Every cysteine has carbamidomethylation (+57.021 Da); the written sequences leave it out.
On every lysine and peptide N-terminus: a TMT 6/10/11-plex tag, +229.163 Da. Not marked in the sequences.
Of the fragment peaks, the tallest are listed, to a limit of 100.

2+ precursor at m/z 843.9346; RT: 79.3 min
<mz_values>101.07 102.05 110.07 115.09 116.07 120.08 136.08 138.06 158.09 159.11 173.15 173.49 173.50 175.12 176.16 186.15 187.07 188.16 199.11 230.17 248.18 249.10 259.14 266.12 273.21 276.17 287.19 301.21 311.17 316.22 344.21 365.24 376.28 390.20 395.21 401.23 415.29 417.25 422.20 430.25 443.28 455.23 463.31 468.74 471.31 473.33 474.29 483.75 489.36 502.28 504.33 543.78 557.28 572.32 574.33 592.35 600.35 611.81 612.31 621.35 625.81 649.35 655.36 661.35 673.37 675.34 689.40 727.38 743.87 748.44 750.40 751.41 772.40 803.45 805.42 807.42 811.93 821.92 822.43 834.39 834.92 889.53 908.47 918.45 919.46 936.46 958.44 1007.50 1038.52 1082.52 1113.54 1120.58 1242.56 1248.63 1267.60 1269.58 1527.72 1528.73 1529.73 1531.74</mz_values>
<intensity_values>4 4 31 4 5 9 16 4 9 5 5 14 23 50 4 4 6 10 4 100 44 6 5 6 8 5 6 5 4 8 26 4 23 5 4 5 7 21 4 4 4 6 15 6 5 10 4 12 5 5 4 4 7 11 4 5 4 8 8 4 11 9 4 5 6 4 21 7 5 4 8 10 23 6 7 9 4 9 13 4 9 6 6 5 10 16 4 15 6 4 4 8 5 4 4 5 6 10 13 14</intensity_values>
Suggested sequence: GGGTFTGEALQYTR
Confidence: 0.99
Precursor mass error: -1.7 ppm
Share of listed intensity explained: 39%
Backbone bonds with an ion: 13 of 13
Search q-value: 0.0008
Matched peaks: 175.12 (y1+); 276.17 (y2+); 751.41 (y6+); 1038.52 (y9+); 287.19 (b1+); 344.21 (b2+); 401.23 (b3+); 502.28 (b4+); 649.35 (b5+); 750.40 (b6+); 807.42 (b7+); 936.46 (b8+); 1007.50 (b9+); 1120.58 (b10+); 1248.63 (b11+); 158.09 (y1-NH3+); 259.14 (y2-NH3+); 422.20 (y3-NH3+); 919.46 (y8-H2O+); 918.45 (b8-H2O+); 316.22 (a2+); 474.29 (a4+); 621.35 (a5+); 908.47 (a8+); 834.92 (precursor-H2O++); 101.07 (imm(Q)); 102.05 (imm(E)); 120.08 (imm(F)); 136.08 (imm(Y)); 230.17 (intact tag)

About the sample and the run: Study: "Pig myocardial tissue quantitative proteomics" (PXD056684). The sample originates from Sus scrofa domesticus. Recorded for this sample: strain: Large White; material: myocardial tissue. The digestion used trypsin. MS/MS on Orbitrap Fusion, fragmentation by HCD.